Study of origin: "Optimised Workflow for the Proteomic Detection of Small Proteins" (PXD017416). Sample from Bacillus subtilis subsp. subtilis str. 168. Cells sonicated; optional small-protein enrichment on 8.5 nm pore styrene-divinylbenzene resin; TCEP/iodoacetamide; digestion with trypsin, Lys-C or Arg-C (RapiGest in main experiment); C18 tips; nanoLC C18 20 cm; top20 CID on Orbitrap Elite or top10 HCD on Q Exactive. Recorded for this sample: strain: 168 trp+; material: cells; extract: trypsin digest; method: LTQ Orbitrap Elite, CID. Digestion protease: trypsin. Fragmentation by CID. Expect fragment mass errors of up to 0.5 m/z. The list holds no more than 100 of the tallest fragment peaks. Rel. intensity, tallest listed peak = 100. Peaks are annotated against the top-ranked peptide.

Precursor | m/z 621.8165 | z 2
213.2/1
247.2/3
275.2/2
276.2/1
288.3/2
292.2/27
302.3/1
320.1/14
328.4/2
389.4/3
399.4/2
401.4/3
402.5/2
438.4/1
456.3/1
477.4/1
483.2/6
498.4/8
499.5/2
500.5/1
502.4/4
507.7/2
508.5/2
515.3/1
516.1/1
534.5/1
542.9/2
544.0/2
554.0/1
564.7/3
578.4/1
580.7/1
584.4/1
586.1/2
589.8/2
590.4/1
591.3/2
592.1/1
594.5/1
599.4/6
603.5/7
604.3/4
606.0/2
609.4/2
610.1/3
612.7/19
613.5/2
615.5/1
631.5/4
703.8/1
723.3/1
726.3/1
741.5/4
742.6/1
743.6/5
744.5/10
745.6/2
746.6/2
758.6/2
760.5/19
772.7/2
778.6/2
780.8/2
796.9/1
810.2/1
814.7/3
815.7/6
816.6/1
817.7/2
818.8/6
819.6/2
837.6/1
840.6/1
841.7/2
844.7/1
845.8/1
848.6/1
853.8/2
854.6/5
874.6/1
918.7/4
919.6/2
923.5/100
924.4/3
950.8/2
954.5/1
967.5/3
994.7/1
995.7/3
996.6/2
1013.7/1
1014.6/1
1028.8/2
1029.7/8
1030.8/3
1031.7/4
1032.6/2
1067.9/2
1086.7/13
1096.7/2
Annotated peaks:
389.4: y3
502.4: y4
631.5: y5
760.5: y6
923.5: y7
1086.7: y8
320.1: b2
483.2: b3
741.5: b5
854.6: b6
967.5: b7
292.2: a2
612.7: precursor-H2O^2+
742.6: b5 iso1
924.4: y7 iso1
Sequences that fit:
1. [+57.0215]-VYYEELLEK	highly likely, 85%
Formula: C58H87N11O19
Calculated mass: 1241.6180 Da
Cleavages seen: 7 of 8
From protein: Glutamate--tRNA ligase (gltX, P22250)
Taxon: Bacillus subtilis
Measured neutral mass: 1241.618 Da
Stretches of unproven order: E8-K9